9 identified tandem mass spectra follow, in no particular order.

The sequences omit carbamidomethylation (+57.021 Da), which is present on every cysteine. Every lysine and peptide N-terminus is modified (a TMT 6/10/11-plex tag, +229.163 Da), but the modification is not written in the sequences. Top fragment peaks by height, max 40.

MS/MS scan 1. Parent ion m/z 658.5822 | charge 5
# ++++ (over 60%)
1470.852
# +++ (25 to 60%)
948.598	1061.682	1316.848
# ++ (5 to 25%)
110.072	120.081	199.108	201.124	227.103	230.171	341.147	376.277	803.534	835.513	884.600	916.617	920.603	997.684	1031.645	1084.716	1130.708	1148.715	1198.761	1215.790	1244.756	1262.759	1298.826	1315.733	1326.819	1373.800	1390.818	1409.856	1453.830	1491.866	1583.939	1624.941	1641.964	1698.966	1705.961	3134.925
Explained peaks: 803.534 (y5), 916.617 (y6 +I), 1031.645 (y7 +D), 1130.708 (y8 +V), 1244.756 (y9 +N), 1373.800 (y10 +E), 1470.852 (y11 +P), 1583.939 (y12 +I), 1698.966 (y13 +D), 835.513 (b3 +M[+15.9949]KT), 948.598 (b4 +I), 1061.682 (b5 +L), 1148.715 (b6 +S), 1262.759 (b7 +N), 1390.818 (b8 +Q), 1491.866 (b9 +T), 1705.961 (b11 +VD), 1453.830 (y11-NH3), 884.600 (b4-CH4SO), 997.684 (b5-CH4SO), 1084.716 (b6-CH4SO), 1198.761 (b7-CH4SO), 1326.819 (b8-CH4SO), 1641.964 (b11-CH4SO), 920.603 (a4), 199.108 (int. PE-CO), 201.124 (int. LS), 227.103 (int. PE), 341.147 (int. PEN), 230.171 (whole tag)
Rank 1: M[+15.9949]KTILSNQTVDIPENVDITLKGR (0.99)
Elemental formula: C135[13C]12H253N34[15N]3O44S
Theoretical neutral mass: 3287.8731 Da
Share of listed intensity explained: 82%
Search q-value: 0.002
Organism: Homo sapiens
Order not shown by the fragments: M1-T3, T19-R23

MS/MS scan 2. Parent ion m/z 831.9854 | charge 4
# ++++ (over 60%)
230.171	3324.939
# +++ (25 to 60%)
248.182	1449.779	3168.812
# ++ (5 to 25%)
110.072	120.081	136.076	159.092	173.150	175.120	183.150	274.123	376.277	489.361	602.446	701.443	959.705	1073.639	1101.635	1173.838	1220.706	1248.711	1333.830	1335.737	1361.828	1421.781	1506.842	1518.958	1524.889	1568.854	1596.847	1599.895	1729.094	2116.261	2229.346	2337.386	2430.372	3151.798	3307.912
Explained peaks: 376.277 (y1 +K), 489.361 (y2 +L), 602.446 (y3 +L), 959.705 (y4 +K), 1173.838 (y6 +TI), 1518.958 (y9 +SEE), 1729.094 (y11 +PI), 1101.635 (b6), 1248.711 (b7 +F), 1335.737 (b8 +S), 1449.779 (b9 +N), 1596.847 (b10 +F), 1073.639 (a6), 1220.706 (a7), 1421.781 (a9), 1568.854 (a10), 3324.939 (precursor), 701.443 (int. ETIK), 120.081 (F immonium), 230.171 (whole tag)
Rank 1: EQKEGAFSNFPISEETIKLLK (0.99)
Elemental formula: C141[13C]16H254N30[15N]4O43
Theoretical neutral mass: 3323.9152 Da
Share of listed intensity explained: 65%
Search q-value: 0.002
Order not shown by the fragments: E1-A6, P11-I12, S13-E15, T16-I17

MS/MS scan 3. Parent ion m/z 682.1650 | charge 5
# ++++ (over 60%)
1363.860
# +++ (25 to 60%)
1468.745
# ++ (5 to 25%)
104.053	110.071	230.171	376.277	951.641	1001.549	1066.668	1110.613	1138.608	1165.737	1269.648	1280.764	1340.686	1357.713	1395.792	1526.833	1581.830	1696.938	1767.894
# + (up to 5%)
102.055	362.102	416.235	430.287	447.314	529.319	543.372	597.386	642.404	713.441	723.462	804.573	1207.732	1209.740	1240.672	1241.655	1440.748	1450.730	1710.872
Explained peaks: 376.277 (y1 +K), 447.314 (y2 +A), 804.573 (y3 +K), 951.641 (y4 +F), 1066.668 (y5 +D), 1165.737 (y6 +V), 1280.764 (y7 +D), 1395.792 (y8 +D), 1526.833 (y9 +M), 1696.938 (y11 +GL), 430.287 (b2 +TV), 543.372 (b3 +L), 1001.549 (b8), 1138.608 (b9 +H), 1269.648 (b10 +M), 1340.686 (b11 +A), 1468.745 (b12 +Q), 1581.830 (b13 +I), 1710.872 (b14 +E), 1767.894 (b15 +G), 1450.730 (b12-H2O), 1110.613 (a9), 1241.655 (a10), 1440.748 (a12), 362.102 (int. MDD), 102.055 (E immonium), 104.053 (M immonium), 110.071 (H immonium), 230.171 (whole tag)
Rank 1: TVLSANADHMAQIEGLMDDVDFKAK (0.99)
Elemental formula: C140[13C]12H247N34[15N]3O46S2
Theoretical neutral mass: 3405.7881 Da
Share of listed intensity explained: 67%
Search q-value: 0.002
Organism: Homo sapiens
Order not shown by the fragments: T1-V2, S4-D8

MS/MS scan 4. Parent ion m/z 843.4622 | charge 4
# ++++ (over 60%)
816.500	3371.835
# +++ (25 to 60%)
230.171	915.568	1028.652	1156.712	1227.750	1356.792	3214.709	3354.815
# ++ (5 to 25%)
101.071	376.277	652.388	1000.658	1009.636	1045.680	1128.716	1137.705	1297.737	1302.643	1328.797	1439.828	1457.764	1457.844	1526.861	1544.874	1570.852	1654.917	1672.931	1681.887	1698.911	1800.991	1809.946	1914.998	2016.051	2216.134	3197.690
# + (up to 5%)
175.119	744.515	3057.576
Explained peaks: 376.277 (y1 +K), 652.388 (y3 +FE), 1137.705 (y5 +QK), 1297.737 (y6 +C), 1457.764 (y7 +C), 1570.852 (y8 +L), 1698.911 (y9 +Q), 816.500 (b3 +NKD), 915.568 (b4 +V), 1028.652 (b5 +L), 1156.712 (b6 +Q), 1227.750 (b7 +A), 1356.792 (b8 +E), 1457.844 (b9 +T), 1544.874 (b10 +S), 1672.931 (b11 +Q), 1800.991 (b12 +Q), 1681.887 (y9-NH3), 1809.946 (y10-NH3), 1439.828 (b9-H2O), 1526.861 (b10-H2O), 1654.917 (b11-H2O), 2216.134 (b15-H2O), 1000.658 (a5), 1128.716 (a6), 1328.797 (a8), 101.071 (Q immonium), 230.171 (whole tag)
Rank 1: NKDVLQAETSQQLCCQKFEK (0.99)
Elemental formula: C134[13C]16H248N34[15N]4O44S2
Theoretical neutral mass: 3369.8196 Da
Share of listed intensity explained: 72%
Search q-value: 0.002
Organism: Homo sapiens
Order not shown by the fragments: N1-D3, Q16-K17, F18-E19

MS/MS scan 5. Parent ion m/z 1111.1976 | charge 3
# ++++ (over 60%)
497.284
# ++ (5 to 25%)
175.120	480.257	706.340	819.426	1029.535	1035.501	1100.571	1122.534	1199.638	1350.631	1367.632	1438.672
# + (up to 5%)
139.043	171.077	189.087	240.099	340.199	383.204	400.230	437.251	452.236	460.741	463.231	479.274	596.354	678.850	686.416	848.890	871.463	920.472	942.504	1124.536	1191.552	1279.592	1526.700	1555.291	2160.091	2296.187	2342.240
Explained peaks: 175.120 (y1 +R), 400.230 (y4 +PGA), 497.284 (y5 +P), 596.354 (y6 +V), 871.463 (y9 +SST), 942.504 (y10 +A), 1029.535 (y11 +S), 1100.571 (y12 +A), 1199.638 (y13 +V), 706.340 (b5), 819.426 (b6 +I), 920.472 (b7 +T), 1035.501 (b8 +D), 1122.534 (b9 +S), 1367.632 (b12 +SSA), 1438.672 (b13 +A), 383.204 (y4-NH3), 480.257 (y5-NH3), 340.199 (y7-H2O²⁺), 1191.552 (b10-H2O), 171.077 (int. ST-H2O), 189.087 (int. ST)
Rank 1: AGCSTITDSSSAASTSSSSSAVASASSTVPPGAR (0.90)
Elemental formula: C129[13C]4H224N39[15N]O57S
Theoretical neutral mass: 3330.5684 Da
Share of listed intensity explained: 83%
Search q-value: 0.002
Organism: Homo sapiens
Order not shown by the fragments: A1-T5, S10-A12, S14-A21, S26-T28, P31-A33

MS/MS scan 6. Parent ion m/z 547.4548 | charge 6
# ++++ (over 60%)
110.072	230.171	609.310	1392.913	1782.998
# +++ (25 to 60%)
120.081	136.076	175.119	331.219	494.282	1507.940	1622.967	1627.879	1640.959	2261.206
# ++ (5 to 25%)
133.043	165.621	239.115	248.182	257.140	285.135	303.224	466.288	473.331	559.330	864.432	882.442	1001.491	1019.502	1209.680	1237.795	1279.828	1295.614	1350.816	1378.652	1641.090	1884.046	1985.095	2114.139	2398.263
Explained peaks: 175.119 (y1 +R), 1279.828 (y6), 1392.913 (y7 +I), 1507.940 (y8 +D), 1622.967 (y9 +D), 1782.998 (y10 +C), 1884.046 (y11 +T), 1985.095 (y12 +T), 2114.139 (y13 +E), 2261.206 (y14 +F), 2398.263 (y15 +H), 331.219 (b1 +T), 494.282 (b2 +Y), 609.310 (b3 +D), 882.442 (b6 +ATT), 1019.502 (b7 +H), 1295.614 (b9 +FE), 864.432 (b6-H2O), 1001.491 (b7-H2O), 1378.652 (b10-H2O), 303.224 (a1), 466.288 (a2), 239.115 (int. TH), 257.140 (int. HF-CO), 285.135 (int. HF), 110.072 (H immonium), 120.081 (F immonium), 133.043 (C(cam) immonium), 136.076 (Y immonium), 230.171 (whole tag)
Rank 1: TYDATTHFETTCDDIKNIYKR (0.99)
Elemental formula: C136[13C]12H230N33[15N]3O45S
Theoretical neutral mass: 3278.6850 Da
Share of listed intensity explained: 87%
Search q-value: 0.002
Organism: Homo sapiens
Order not shown by the fragments: A4-T6, K16-K20

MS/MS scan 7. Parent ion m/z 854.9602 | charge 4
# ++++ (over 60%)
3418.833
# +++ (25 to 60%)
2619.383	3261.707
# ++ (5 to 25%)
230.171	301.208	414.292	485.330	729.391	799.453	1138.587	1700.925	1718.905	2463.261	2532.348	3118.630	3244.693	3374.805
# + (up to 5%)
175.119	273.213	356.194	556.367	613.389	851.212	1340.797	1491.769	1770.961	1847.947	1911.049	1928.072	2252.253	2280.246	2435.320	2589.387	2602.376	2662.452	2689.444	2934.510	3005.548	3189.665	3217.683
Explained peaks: 175.119 (y1 +R), 729.391 (y7), 1138.587 (y12), 301.208 (b1 +A), 414.292 (b2 +L), 485.330 (b3 +A), 556.367 (b4 +A), 613.389 (b5 +G), 799.453 (b7 +AD), 1340.797 (b10 +SPK), 1770.961 (b14), 356.194 (y3-NH3), 273.213 (a1), 230.171 (whole tag)
Rank 1: ALAAGADSPKTEEARPSPAPGPGTPTGTPTR (0.90)
Elemental formula: C141[13C]8H244N40[15N]2O49
Theoretical neutral mass: 3415.8101 Da
Share of listed intensity explained: 22%
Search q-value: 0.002
Organism: Homo sapiens
Order not shown by the fragments: A6-D7, S8-K10, T11-A14, R15-A19, P20-T24, P25-T30

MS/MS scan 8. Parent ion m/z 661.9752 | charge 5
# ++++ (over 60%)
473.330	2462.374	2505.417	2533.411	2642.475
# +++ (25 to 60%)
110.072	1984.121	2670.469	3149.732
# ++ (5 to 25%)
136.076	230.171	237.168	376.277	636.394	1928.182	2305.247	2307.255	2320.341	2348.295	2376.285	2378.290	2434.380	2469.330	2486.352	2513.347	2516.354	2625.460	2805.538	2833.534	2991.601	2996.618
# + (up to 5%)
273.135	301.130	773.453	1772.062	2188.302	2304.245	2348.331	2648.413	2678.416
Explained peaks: 376.277 (y1 +K), 473.330 (y2 +P), 237.168 (y2²⁺), 636.394 (y3 +Y), 773.453 (y4 +H), 1928.182 (b8), 2188.302 (b10 +PY), 2348.331 (b11 +C), 2462.374 (b12 +N), 2533.411 (b13 +A), 2670.469 (b14 +H), 2833.534 (b15 +Y), 2320.341 (a11), 2434.380 (a12), 2505.417 (a13), 2642.475 (a14), 2805.538 (a15), 273.135 (int. HY-CO), 301.130 (int. HY), 110.072 (H immonium), 136.076 (Y immonium), 230.171 (whole tag)
Rank 1: NYKGYEKKPYCNAHYPK (0.99)
Elemental formula: C139[13C]20H242N31[15N]5O37S
Theoretical neutral mass: 3304.8405 Da
Share of listed intensity explained: 75%
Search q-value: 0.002
Order not shown by the fragments: N1-K8, P9-Y10

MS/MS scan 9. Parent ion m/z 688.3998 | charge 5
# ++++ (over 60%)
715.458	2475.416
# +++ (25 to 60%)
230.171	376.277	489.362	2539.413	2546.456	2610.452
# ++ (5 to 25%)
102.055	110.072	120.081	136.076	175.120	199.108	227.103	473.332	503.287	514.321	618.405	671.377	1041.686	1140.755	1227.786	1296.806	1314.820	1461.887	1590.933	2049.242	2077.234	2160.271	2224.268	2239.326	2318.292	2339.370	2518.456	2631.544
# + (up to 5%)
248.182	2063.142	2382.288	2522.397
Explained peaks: 376.277 (y1 +K), 489.362 (y2 +L), 618.405 (y3 +E), 715.458 (y4 +P), 514.321 (b3 +NLG), 1041.686 (b6 +IGK), 1140.755 (b7 +V), 1227.786 (b8 +S), 1314.820 (b9 +S), 1461.887 (b10 +F), 1590.933 (b11 +E), 2077.234 (b13 +EK), 2224.268 (b14 +M[+15.9949]), 2539.413 (b17 +ISD), 2610.452 (b18 +A), 1296.806 (b9-H2O), 2160.271 (b14-CH4SO), 2475.416 (b17-CH4SO), 2522.397 (b17-NH3), 2546.456 (b18-CH4SO), 2049.242 (a13), 199.108 (int. PE-CO), 227.103 (int. PE), 102.055 (E immonium), 120.081 (F immonium), 230.171 (whole tag)
Rank 1: NLGIGKVSSFEEKM[+15.9949]ISDAIPELK (0.99)
Elemental formula: C143[13C]16H265N31[15N]4O45S
Theoretical neutral mass: 3436.9663 Da
Share of listed intensity explained: 84%
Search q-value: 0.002
Organism: Homo sapiens
Order not shown by the fragments: N1-G3, I4-K6, E12-K13, I15-D17

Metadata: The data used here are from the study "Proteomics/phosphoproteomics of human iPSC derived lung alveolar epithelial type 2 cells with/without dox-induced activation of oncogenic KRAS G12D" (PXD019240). The biological source of the sample is Homo sapiens. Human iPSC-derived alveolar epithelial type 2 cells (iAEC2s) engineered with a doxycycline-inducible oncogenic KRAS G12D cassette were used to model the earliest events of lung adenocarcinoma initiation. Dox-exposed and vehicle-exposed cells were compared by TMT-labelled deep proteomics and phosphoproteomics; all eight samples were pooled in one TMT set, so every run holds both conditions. Digestion of the proteins employed trypsin. The peptides were measured on Q Exactive HF-X. Note that fragments of known charge are reported as if singly charged.